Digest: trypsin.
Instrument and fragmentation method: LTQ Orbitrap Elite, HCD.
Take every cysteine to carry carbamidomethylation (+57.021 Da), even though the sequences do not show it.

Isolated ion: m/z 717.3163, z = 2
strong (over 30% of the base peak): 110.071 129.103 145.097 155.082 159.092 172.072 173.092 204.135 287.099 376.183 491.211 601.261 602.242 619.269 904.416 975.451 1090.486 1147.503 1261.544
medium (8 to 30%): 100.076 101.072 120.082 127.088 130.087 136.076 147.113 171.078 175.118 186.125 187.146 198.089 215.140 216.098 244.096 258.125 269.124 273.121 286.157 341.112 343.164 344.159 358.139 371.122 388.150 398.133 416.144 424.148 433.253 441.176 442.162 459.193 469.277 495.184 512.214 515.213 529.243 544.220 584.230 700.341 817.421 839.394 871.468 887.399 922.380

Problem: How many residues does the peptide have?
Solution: 14 amino acid residues.

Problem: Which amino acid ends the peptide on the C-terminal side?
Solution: It is lysine (K).

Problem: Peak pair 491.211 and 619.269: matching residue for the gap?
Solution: The gap is 128.058, which matches glutamine (Q), residue mass 128.059.

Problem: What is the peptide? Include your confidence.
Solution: ATNGDAWVQDGN(+0.98)GK - high

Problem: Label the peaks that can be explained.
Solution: 101.07 (imm Q), 129.10 (y1-H2O), 130.09 (y1-NH3), 145.10 (a2), 147.11 (y1), 155.08 (b2-H2O), 159.09 (imm W), 172.07 (int. NG), 173.09 (b2), 186.13 (y2-H2O), 198.09 (int. TN-H2O), 204.14 (y2), 216.10 (int. TN), 244.10 (int. QD), 258.13 (int. AW), 269.12 (b3-H2O), 273.12 (int. TNG), 286.16 (int. WV), 287.10 (int. NGD), 343.16 (int. VQD), 344.16 (b4), 358.14 (int. NGDA), 376.18 (y4), 388.15 (int. TNGD), 416.14 (int. QDGN(+0.98)), 441.18 (b5-H2O), 442.16 (b5-NH3), 491.21 (y5), 512.21 (b6-H2O), 529.24 (int. WVQD), 601.26 (y6-H2O), 602.24 (y6-NH3), 619.27 (y6), 887.40 (y8-NH3), 904.42 (y8), 975.45 (y9), 1090.49 (y10), 1147.50 (y11), 1261.54 (y12)

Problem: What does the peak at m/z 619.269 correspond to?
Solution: What appears at m/z 619.269 is y6, namely the last 6 residues (QDGNGK), charge 1+.

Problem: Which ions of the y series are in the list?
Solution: y1, y2, y4, y5, y6, y8, y9, y10, y11 and y12.

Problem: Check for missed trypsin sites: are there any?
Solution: No missed sites.

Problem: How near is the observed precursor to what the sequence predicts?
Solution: That is an error of -2.7 ppm, since the calculated m/z is 717.3182.